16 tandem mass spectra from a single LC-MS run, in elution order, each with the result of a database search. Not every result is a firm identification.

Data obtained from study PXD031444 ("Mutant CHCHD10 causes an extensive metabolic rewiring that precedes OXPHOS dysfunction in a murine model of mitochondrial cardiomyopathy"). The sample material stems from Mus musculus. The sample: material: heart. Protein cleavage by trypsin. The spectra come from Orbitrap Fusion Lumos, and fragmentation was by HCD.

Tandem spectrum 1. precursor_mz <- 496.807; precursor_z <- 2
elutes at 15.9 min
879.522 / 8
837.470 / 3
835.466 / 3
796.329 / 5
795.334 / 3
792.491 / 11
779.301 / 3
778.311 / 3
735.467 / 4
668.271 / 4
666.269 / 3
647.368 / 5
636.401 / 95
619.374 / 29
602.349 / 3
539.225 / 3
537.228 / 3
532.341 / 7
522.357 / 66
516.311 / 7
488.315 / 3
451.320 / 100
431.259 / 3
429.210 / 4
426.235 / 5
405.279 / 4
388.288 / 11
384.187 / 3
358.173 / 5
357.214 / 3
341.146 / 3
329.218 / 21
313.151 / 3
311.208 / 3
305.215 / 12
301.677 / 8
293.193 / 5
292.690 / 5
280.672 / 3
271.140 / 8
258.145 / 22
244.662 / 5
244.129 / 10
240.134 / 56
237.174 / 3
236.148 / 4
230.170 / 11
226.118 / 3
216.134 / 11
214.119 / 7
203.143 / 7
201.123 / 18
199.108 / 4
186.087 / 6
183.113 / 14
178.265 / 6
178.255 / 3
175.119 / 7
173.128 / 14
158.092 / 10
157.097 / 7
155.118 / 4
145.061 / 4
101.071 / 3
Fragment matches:
mz,ion
451.320,y1 +K[TMTpro]
522.357,y2 +A
636.401,y3 +N
735.467,y4 +V
792.491,y5 +G
879.522,y6 +S
201.123,b2 +IS
258.145,b3 +G
357.214,b4 +V
619.374,y3-17
431.259,y6-18^2
183.113,b2-18
240.134,b3-18
173.128,a2
329.218,a4
145.061,SG internal
157.097,GV internal
158.092,NA-28 internal
186.087,NA internal
214.119,VN internal
226.118,SGV-18 internal
244.129,SGV internal
271.140,GVN internal
358.173,SGVN internal
305.215,cleaved tag
Peptide call: ISGVNAK[TMTpro]
Confidence: 99%

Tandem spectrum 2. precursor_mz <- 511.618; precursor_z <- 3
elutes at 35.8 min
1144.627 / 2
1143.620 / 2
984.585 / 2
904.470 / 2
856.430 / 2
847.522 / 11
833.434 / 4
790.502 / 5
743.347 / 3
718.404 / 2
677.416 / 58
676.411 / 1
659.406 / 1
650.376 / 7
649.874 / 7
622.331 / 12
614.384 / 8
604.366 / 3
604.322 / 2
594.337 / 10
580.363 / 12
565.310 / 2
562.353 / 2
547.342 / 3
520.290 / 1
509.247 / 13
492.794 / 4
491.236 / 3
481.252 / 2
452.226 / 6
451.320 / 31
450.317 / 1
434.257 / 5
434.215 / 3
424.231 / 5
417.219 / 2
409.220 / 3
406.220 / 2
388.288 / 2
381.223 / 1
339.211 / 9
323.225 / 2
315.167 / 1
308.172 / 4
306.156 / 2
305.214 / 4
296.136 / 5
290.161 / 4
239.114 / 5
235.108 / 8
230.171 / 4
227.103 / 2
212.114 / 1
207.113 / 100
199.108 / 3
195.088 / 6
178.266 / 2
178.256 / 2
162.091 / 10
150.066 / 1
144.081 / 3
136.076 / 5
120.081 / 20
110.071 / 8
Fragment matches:
mz,ion
451.320,y1 +K[TMTpro]
580.363,y2 +E
677.416,y3 +P
339.211,y3^2
790.502,y4 +L
847.522,y5 +G
984.585,y6 +H
492.794,y6^2
649.874,y10^2
235.108,b2 +SF
743.347,b8
856.430,b9 +L
562.353,y2-18
659.406,y3-18
207.113,a2
195.088,HG internal
199.108,PE-28 internal
227.103,PE internal
239.114,TH internal
296.136,THG internal
308.172,HGL internal
315.167,GGVT internal
409.220,THGL internal
110.071,imm H
120.081,imm F
305.214,cleaved tag
650.376,y10^2 iso1
Peptide call: SFGGVTHGLPEK[TMTpro]
Confidence: 99%

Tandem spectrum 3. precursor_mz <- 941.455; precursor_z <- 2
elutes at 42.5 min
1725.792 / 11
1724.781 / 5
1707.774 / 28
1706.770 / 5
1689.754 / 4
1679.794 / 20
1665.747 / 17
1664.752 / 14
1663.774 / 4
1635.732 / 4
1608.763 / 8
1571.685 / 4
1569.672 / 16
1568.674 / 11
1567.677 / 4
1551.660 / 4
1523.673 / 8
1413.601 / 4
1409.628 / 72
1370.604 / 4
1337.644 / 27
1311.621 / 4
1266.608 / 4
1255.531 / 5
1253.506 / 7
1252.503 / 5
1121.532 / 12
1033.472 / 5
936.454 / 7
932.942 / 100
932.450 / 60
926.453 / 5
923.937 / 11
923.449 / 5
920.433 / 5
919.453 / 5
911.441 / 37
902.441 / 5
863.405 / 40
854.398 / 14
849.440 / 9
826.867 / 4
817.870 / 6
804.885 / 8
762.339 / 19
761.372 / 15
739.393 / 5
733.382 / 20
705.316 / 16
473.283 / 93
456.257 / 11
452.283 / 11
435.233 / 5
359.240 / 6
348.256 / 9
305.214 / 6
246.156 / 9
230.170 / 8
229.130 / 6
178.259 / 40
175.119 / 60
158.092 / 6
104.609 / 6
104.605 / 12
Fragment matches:
mz,ion
175.119,y1 +R
246.156,y2 +A
359.240,y3 +I
473.283,y4 +N
936.454,y8
1121.532,y10 +AN
452.283,b1 +[TMTpro]-F
761.372,b4 +ASE[Cation:Na]
1409.628,b10
1523.673,b11 +N
158.092,y1-17
229.130,y2-17
456.257,y4-17
1033.472,y9-17
1255.531,y11-17
1413.601,y13-17
733.382,a4
932.450,precursor-18^2
932.942,precursor-17^2
305.214,cleaved tag
Peptide call: [TMTpro]-FASEANGYQDNIAR + a sodium ion in place of a proton (+21.982 Da) (site open)
Confidence: 90%

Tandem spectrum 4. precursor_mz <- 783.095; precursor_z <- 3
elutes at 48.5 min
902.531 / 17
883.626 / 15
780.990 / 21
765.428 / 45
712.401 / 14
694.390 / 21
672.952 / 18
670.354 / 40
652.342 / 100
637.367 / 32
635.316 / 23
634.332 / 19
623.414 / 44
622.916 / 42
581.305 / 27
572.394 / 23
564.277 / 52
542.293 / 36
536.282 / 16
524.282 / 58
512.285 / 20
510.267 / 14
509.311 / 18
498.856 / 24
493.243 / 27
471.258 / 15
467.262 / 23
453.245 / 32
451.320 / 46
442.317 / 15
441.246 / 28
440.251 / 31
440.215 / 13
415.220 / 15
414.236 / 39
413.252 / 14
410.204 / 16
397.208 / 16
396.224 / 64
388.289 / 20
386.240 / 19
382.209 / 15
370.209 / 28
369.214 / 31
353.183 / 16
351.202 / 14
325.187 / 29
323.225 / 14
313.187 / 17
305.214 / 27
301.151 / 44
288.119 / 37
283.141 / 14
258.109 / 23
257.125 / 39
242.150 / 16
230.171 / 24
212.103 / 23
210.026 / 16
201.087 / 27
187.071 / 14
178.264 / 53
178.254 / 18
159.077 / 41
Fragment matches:
mz,ion
451.320,y1 +K[TMTpro]
883.626,y2 +K[TMTpro]
442.317,y2^2
498.856,y3^2 +I
572.394,y4^2 +F
622.916,y5^2 +T
159.077,b2 +TG
288.119,b3 +E
305.214,cleaved tag
623.414,y5^2 iso1
Peptide call: TGEAADENSEVTFIK[TMTpro]K[TMTpro]
Confidence: 90%

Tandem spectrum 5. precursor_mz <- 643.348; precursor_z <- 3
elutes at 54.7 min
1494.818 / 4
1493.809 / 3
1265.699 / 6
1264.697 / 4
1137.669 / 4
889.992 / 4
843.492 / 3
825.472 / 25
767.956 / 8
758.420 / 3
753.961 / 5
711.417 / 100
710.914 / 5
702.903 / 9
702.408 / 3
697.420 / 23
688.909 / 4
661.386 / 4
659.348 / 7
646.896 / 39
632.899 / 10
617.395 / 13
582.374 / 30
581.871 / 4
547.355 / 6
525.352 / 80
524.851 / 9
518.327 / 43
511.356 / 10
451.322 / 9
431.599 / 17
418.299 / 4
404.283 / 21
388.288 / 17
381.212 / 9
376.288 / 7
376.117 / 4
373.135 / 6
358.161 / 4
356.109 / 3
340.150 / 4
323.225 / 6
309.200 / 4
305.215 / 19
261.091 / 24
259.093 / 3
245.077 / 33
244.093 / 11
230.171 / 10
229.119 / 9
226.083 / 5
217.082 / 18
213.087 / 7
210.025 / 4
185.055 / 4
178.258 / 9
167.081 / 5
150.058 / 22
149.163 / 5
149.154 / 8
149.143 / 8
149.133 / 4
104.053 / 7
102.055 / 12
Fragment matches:
mz,ion
150.058,y1 +M
404.283,b1 +[TMTpro]-V
518.327,b2 +N
617.395,b3 +V
525.352,b4^2 +K[TMTpro]
582.374,b5^2 +N
646.896,b6^2 +E
711.417,b7^2 +E
767.956,b8^2 +I
825.472,b9^2 +D
889.992,b10^2 +E
261.091,y2-18
376.117,y3-18
702.408,b7-18^2
702.903,b7-17^2
376.288,a1
217.082,DE-28 internal
226.083,NE-18 internal
229.119,ID internal
244.093,NE internal
245.077,DE internal
259.093,EE internal
340.150,EID-18 internal
358.161,EID internal
373.135,NEE internal
547.355,K[TMTpro]N internal
102.055,imm E
104.053,imm M
305.215,cleaved tag
Peptide call: [TMTpro]-VNVK[TMTpro]NEEIDEM
Confidence: 99%

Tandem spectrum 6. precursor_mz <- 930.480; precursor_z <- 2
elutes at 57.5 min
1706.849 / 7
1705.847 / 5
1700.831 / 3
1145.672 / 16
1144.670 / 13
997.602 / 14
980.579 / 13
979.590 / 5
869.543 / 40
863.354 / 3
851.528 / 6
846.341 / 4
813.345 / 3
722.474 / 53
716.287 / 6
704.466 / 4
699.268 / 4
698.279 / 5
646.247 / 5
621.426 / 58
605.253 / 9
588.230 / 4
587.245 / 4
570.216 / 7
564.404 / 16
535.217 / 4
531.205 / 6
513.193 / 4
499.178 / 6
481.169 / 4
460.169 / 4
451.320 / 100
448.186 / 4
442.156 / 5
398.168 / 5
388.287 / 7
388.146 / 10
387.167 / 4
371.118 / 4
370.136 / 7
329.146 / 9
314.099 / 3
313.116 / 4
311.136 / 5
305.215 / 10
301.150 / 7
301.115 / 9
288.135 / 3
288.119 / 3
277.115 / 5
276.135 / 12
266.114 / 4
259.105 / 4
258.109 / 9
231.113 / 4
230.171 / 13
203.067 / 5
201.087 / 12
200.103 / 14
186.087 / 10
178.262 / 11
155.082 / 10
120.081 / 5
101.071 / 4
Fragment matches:
mz,ion
451.320,y1 +K[TMTpro]
564.404,y2 +I
621.426,y3 +G
722.474,y4 +T
869.543,y5 +F
997.602,y6 +Q
1144.670,y7 +F
200.103,b3 +AGA
329.146,b4 +E
531.205,b6 +SD
588.230,b7 +G
716.287,b8 +Q
863.354,b9 +F
704.466,y4-18
851.528,y5-18
979.590,y6-18
980.579,y6-17
311.136,b4-18
398.168,b5-18
513.193,b6-18
570.216,b7-18
698.279,b8-18
101.071,a2
301.150,a4
186.087,GQ internal
201.087,AE internal
203.067,SD internal
258.109,GAE internal
276.135,QF internal
288.119,AES internal
301.115,DGQ internal
388.146,SDGQ internal
448.186,DGQF internal
120.081,imm F
305.215,cleaved tag
1145.672,y7 iso1
Peptide call: AGAESDGQFQFTGIK[TMTpro]
Confidence: 99%

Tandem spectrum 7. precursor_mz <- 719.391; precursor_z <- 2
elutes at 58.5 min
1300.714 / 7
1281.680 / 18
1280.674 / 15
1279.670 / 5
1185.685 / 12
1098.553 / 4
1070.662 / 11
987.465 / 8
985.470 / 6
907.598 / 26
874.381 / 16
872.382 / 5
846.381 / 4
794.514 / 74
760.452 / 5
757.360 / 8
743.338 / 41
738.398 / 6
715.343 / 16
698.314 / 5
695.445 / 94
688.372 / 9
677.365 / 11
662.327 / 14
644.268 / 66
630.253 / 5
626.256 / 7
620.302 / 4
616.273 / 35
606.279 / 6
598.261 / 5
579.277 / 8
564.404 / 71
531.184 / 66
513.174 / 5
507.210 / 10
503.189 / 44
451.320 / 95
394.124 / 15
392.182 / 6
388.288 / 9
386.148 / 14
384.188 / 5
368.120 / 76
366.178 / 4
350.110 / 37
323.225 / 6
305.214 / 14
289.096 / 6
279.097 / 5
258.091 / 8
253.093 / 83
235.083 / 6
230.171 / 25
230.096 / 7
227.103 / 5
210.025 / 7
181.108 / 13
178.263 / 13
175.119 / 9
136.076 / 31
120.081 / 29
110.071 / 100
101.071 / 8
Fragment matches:
mz,ion
451.320,y1 +K[TMTpro]
564.404,y2 +L
695.445,y3 +M
794.514,y4 +V
907.598,y5 +L
1070.662,y6 +Y
1185.685,y7 +D
1300.714,y8 +D
253.093,b2 +HD
368.120,b3 +D
531.184,b4 +Y
644.268,b5 +L
743.338,b6 +V
874.381,b7 +M
987.465,b8 +L
235.083,b2-18
350.110,b3-18
513.174,b4-18
626.256,b5-18
503.189,a4
616.273,a5
715.343,a6
846.381,a7
279.097,DY internal
392.182,DYL internal
394.124,DDY internal
507.210,DDYL internal
110.071,imm H
136.076,imm Y
305.214,cleaved tag
Peptide call: HDDYLVMLK[TMTpro]
Confidence: 99%

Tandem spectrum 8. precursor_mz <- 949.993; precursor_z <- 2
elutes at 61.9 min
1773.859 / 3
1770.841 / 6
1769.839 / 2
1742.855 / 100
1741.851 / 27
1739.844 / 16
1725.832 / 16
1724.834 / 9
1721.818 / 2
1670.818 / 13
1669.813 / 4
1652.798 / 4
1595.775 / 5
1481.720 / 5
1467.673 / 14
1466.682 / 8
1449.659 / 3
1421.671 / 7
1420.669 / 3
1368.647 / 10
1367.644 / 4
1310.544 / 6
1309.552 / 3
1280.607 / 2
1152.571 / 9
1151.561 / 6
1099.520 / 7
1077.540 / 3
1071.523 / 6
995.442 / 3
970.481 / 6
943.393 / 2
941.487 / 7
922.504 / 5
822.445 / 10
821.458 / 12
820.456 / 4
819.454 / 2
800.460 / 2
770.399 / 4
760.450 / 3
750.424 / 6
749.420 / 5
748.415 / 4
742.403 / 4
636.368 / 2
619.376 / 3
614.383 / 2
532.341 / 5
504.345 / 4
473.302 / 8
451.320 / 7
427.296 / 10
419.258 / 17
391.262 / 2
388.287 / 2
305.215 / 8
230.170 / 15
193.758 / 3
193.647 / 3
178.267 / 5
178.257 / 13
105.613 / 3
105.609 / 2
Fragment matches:
mz,ion
451.320,y1 +K[TMTpro]
614.383,y2 +Y
800.460,y3 +W
1151.561,y6 +AE[Cation:Na]E
1280.607,y7 +E
1367.644,y8 +S
419.258,b1 +[TMTpro]-N
532.341,b2 +I
619.376,b3 +S
748.415,b4 +E
819.454,b5 +A
970.481,b6 +E[Cation:Na]
1099.520,b7 +E
391.262,a1
504.345,a2
1071.523,a7
305.215,cleaved tag
Peptide call: [TMTpro]-NISEAEEWYK[TMTpro] plus a sodium ion in place of a proton (+21.982 Da), site not determined
Confidence: 90%

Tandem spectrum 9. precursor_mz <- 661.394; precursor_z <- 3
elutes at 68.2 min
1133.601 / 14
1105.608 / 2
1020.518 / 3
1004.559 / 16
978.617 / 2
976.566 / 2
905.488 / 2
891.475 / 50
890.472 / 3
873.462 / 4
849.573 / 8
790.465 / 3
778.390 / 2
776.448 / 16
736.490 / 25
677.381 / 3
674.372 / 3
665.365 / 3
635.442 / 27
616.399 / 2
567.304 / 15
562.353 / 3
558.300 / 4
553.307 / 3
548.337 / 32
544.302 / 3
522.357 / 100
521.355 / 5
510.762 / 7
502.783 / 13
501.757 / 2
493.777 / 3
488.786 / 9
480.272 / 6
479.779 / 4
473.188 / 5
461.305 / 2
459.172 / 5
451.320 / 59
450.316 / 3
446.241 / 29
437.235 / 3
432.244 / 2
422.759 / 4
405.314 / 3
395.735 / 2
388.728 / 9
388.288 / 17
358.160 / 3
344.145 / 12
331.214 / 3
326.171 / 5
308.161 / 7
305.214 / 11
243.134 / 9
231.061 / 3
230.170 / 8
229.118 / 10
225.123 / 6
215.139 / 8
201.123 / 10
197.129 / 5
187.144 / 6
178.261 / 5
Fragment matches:
mz,ion
451.320,y1 +K[TMTpro]
522.357,y2 +A
635.442,y3 +L
736.490,y4 +T
849.573,y5 +L
978.617,y6 +E
548.337,b2 +K[TMTpro]D
331.214,b3^2 +I
776.448,b4 +D
388.728,b4^2
891.475,b5 +D
446.241,b5^2
1004.559,b6 +L
502.783,b6^2
1133.601,b7 +E
567.304,b7^2
674.372,b9^2 +LT
873.462,b5-18
437.235,b5-18^2
493.777,b6-18^2
558.300,b7-18^2
665.365,b9-18^2
405.314,a1
976.566,a6
1105.608,a7
187.144,LT-28 internal
197.129,LT-18 internal
201.123,DI-28 internal
215.139,LT internal
225.123,LE-18 internal
229.118,DI internal
231.061,DD internal
243.134,LE internal
344.145,DID internal
358.160,DLE internal
459.172,DIDD internal
473.188,DDLE internal
305.214,cleaved tag
Peptide call: K[TMTpro]DIDDLELTLAK[TMTpro]
Confidence: 90%
Competing matches: [TMTpro]-KDIDDLELTLAK[TMTpro], probability 10%

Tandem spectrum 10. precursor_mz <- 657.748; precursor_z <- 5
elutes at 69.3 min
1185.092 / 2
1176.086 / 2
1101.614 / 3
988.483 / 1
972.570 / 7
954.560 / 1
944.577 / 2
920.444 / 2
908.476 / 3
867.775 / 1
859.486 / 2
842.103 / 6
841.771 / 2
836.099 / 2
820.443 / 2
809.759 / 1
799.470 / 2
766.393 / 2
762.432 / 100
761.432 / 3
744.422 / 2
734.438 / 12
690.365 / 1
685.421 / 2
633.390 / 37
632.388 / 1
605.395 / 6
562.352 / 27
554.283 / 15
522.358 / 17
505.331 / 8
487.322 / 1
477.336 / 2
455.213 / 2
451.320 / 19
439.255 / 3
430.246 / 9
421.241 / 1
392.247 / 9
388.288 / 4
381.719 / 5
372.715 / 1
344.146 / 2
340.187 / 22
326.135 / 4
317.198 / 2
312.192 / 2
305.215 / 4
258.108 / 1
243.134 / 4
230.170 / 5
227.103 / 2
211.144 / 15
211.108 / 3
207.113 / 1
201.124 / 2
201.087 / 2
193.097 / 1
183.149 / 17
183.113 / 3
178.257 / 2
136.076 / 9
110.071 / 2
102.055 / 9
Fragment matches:
mz,ion
451.320,y1 +K[TMTpro]
522.358,y2 +A
685.421,y3 +Y
799.470,y5 +GG
841.771,y18^3
392.247,b1 +[TMTpro]-S
505.331,b2 +L
562.352,b3 +G
633.390,b4 +A
762.432,b5 +E
859.486,b6 +P
972.570,b7 +L
1101.614,b8 +E
487.322,b2-18
744.422,b5-18
954.560,b7-18
477.336,a2
605.395,a4
734.438,a5
944.577,a7
183.149,PL-28 internal
201.087,AE internal
211.144,PL internal
227.103,EP internal
243.134,LE internal
258.108,GAE internal
340.187,EPL internal
439.255,PLEV internal
102.055,imm E
136.076,imm Y
305.215,cleaved tag
842.103,y18^3 iso1
Peptide call: [TMTpro]-SLGAEPLEVDLK[TMTpro]ESGEGQGGYAK[TMTpro] and a calcium ion in place of two protons (+37.947 Da), position not fixed by the fragments
Confidence: 90%

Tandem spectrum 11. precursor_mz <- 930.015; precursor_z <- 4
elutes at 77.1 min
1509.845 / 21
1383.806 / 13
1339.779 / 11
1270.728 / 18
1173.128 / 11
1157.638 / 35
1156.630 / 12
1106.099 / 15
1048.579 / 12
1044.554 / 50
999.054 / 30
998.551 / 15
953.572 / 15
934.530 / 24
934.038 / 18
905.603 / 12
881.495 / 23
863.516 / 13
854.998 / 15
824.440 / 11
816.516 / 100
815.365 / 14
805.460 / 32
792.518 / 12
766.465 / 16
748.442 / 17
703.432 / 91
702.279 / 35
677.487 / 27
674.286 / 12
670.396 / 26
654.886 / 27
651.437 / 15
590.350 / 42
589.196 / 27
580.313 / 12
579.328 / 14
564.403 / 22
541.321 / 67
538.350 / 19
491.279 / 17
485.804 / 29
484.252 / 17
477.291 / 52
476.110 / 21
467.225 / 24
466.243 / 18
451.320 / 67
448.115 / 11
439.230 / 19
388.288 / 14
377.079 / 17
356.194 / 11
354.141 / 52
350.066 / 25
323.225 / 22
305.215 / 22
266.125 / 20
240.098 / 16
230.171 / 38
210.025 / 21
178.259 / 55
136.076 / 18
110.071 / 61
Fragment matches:
mz,ion
451.320,y1 +K[TMTpro]
564.403,y2 +L
677.487,y3 +L
792.518,y4 +D
905.603,y5 +L
863.516,y10^2
491.279,b2 +[TMTpro]-GE
590.350,b3 +V
703.432,b4 +L
816.516,b5 +I
953.572,b6 +H
477.291,b6^2
541.321,b7^2 +Q
654.886,b9^2 +VQ
854.998,y10-17^2
356.194,QVQ internal
110.071,imm H
136.076,imm Y
305.215,cleaved tag
Peptide call: [TMTpro]-GEVLIHQVQYQEM[Oxidation]DSK[TMTpro]ADDLDLLK[TMTpro] picked at isotope +1
Confidence: 90%

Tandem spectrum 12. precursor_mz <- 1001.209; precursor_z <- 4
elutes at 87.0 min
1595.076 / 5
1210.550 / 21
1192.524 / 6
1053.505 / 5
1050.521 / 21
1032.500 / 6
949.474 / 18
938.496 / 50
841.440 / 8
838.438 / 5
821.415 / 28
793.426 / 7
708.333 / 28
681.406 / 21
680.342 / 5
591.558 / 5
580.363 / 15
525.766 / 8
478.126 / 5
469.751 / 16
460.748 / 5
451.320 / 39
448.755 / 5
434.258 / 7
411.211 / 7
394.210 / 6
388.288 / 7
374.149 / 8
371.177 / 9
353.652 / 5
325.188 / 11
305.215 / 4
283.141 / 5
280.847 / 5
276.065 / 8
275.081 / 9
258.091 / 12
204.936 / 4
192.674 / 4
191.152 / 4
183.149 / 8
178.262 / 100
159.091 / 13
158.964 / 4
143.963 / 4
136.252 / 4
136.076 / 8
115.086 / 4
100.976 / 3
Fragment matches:
mz,ion
451.320,y1 +K[TMTpro]
580.363,y2 +E
681.406,y3 +T
841.440,y4 +C[Carbamidomethyl]
938.496,y5 +P
469.751,y5^2
434.258,b1 +[TMTpro]-E
708.333,b3 +C[Carbamidomethyl]N
821.415,b4 +L
949.474,b5 +Q
1050.521,b6 +T
1210.550,b7 +C[Carbamidomethyl]
460.748,y5-18^2
680.342,a3
258.091,C[Carbamidomethyl]P internal
275.081,C[Carbamidomethyl]N internal
276.065,DC[Carbamidomethyl] internal
325.188,PIN internal
371.177,C[Carbamidomethyl]PI internal
374.149,NC[Carbamidomethyl]V internal
478.126,SDC[Carbamidomethyl]D internal
136.076,imm Y
159.091,imm W
305.215,cleaved tag
Peptide call: [TMTpro]-EC[Carbamidomethyl]NLQTC[Carbamidomethyl]PINC[Carbamidomethyl]VLGDYGTWSDC[Carbamidomethyl]DPC[Carbamidomethyl]TEK[TMTpro] picked at isotope +1
Confidence: 85%
Competing matches: [TMTpro]-EC[Carbamidomethyl]NLQTC[Carbamidomethyl]PIN[Deamidated]C[Carbamidomethyl]VLGDYGTWSDC[Carbamidomethyl]DPC[Carbamidomethyl]TEK[TMTpro], probability 5%

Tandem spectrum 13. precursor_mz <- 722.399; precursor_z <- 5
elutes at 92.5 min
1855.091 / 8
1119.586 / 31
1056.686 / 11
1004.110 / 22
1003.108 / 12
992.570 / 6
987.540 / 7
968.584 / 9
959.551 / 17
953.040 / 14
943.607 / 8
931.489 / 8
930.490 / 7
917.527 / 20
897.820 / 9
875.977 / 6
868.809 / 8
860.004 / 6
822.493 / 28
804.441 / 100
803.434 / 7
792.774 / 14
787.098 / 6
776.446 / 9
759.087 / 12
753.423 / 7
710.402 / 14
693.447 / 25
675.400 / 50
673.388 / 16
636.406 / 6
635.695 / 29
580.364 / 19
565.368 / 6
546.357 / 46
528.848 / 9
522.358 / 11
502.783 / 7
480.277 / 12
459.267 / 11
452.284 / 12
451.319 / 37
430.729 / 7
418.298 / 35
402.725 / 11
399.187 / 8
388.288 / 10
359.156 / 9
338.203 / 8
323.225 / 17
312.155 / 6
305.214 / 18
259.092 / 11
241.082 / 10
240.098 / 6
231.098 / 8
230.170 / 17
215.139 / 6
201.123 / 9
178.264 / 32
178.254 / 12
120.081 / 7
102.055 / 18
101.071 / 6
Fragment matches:
mz,ion
451.319,y1 +K[TMTpro]
580.364,y2 +E
693.447,y3 +L
822.493,y4 +E
959.551,y5 +H
480.277,y5^2
860.004,y10^2
953.040,y12^2 +GE
635.695,y12^3
673.388,y13^3 +L
759.087,y15^3 +EQ
792.774,y16^3 +T
868.809,y18^3 +DL
897.820,y19^3 +S
418.298,b1 +[TMTpro]-L
546.357,b2 +Q
675.400,b3 +E
804.441,b4 +E
917.527,b5 +I
1119.586,b7 +SD
987.540,b6-17
776.446,a4
201.123,IS internal
215.139,LT internal
231.098,TE internal
241.082,EE-18 internal
259.092,EE internal
359.156,TEQ internal
101.071,imm Q
102.055,imm E
305.214,cleaved tag
Peptide call: [TMTpro]-LQEEISDLTEQLGEGGK[TMTpro]NVHELEK[TMTpro]
Confidence: 99%

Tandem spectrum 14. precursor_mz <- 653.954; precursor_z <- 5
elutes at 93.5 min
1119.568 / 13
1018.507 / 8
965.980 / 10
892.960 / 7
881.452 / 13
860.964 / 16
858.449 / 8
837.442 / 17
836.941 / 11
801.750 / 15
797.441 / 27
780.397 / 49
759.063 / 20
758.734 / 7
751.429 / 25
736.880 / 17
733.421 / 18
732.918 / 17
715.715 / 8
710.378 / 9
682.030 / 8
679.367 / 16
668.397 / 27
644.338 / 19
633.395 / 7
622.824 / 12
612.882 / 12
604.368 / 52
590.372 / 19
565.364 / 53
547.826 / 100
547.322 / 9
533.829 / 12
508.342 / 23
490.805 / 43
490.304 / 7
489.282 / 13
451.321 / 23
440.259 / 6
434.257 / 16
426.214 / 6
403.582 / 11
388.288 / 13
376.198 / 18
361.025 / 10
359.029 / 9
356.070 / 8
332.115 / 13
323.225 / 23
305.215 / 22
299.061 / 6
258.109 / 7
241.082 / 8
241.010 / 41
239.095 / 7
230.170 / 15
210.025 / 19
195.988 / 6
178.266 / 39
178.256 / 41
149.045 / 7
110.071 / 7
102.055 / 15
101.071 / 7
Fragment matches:
mz,ion
451.321,y1 +K[TMTpro]
508.342,y2 +G
565.364,y3 +G
751.429,y5 +GE
622.824,y9^2
679.367,y10^2 +L
736.880,y11^2 +D
780.397,y12^2 +S
836.941,y13^2 +I
965.980,y15^2 +EE
434.257,b1 +[TMTpro]-E
490.805,b3^2 +NK[TMTpro]
547.826,b4^2 +N
604.368,b5^2 +L
668.397,b6^2 +Q
732.918,b7^2 +E
797.441,b8^2 +E
733.421,y5-18
258.109,QE internal
101.071,imm Q
102.055,imm E
305.215,cleaved tag
837.442,y13^2 iso1
Peptide call: [TMTpro]-ENK[TMTpro]NLQEEISDLTEQLGEGGK[TMTpro] with a sodium ion in place of a proton (+21.982 Da); the site is not settled
Confidence: 90%

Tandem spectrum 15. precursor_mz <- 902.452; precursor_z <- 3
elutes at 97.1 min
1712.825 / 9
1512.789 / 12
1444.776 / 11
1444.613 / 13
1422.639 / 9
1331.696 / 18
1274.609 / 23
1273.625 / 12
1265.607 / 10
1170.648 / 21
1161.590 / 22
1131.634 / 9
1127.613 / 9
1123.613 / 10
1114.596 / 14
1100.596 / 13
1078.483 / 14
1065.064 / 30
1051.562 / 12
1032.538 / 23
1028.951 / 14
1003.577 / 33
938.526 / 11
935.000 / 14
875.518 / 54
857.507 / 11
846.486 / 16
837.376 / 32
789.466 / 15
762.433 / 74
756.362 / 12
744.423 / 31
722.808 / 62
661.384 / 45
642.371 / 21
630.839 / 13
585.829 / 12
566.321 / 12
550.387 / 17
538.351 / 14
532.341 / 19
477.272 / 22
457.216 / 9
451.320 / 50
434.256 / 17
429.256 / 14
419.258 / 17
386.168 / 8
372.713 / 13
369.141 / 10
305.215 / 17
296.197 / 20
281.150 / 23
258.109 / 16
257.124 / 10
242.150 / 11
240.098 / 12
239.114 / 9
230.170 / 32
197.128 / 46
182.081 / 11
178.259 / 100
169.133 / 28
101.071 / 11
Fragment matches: none
Peptide call: none found

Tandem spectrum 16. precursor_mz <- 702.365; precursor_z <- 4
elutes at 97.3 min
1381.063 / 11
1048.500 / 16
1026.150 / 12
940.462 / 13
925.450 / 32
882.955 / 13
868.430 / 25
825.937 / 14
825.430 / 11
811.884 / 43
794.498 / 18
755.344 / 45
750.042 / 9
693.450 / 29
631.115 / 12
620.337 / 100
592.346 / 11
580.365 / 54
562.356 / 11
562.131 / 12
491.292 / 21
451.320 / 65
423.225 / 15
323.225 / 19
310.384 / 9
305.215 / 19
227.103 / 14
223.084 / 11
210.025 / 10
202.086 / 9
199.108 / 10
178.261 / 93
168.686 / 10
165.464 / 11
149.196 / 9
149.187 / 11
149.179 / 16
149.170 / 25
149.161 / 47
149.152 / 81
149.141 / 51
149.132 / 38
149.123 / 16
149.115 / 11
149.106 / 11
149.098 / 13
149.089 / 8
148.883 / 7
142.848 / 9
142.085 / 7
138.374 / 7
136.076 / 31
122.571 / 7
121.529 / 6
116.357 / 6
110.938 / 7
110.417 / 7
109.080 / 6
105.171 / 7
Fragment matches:
mz,ion
451.320,y1 +K[TMTpro]
580.365,y2 +E
693.450,y3 +L
794.498,y4 +T
825.430,y12^2
882.955,y13^2 +D
940.462,y14^2 +D
491.292,b1 +[TMTpro]-W
620.337,b2 +E
562.356,y2-18
592.346,a2
423.225,PPLD internal
136.076,imm Y
305.215,cleaved tag
825.937,y12^2 iso1
Peptide call: [TMTpro]-WEPPLDDGGSEIINYTLEK[TMTpro] + a sodium ion in place of a proton (+21.982 Da) (site open)
Confidence: 90%